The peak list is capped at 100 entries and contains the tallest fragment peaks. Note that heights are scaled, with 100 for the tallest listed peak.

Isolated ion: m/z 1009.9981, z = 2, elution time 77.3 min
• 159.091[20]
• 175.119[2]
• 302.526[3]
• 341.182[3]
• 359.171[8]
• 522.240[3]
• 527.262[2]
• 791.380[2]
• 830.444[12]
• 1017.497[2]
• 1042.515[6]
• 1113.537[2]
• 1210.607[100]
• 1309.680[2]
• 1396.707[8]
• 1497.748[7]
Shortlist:
1) TAWYTSVPAPDGVAAEVER	80%
2) TAWYTSVPAPDGVAAEIDR	10%
Neutral mass: 2017.982 Da
Peak identities (first sequence): y1 175.119, y8 830.444, y10 1042.515, y11 1113.537, y12 1210.607, y13 1309.680, y14 1396.707, y15 1497.748, b3 359.171, b4 522.240, b7-H2O 791.380, W immonium 159.091

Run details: Derived from Microbacterium sp. Experimental condition: strain: HG3. Protease used: trypsin. Data were collected on Q Exactive HF.